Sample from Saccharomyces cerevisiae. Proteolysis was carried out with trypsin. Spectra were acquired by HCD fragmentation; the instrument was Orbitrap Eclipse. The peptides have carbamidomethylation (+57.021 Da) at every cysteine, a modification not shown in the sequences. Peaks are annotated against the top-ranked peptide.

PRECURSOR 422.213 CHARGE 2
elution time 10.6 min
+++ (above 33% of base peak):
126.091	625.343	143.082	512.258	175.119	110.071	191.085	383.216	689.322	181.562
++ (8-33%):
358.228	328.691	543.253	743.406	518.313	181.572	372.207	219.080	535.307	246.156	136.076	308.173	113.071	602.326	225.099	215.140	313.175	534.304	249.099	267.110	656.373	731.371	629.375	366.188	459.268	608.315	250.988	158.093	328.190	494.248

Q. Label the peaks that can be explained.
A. 175.119: y1 +R, 246.156: y2 +A, 383.216: y3 +H, 512.258: y4 +E, 625.343: y5 +I, 313.175: y5++, 219.080: b2 +SM, 158.093: y1-NH3, 366.188: y3-NH3, 494.248: y4-H2O, 608.315: y5-NH3, 191.085: a2, 249.099: internal EH-H2O, 267.110: internal EH, 110.071: imm. H

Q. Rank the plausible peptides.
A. SMIEHAR (high)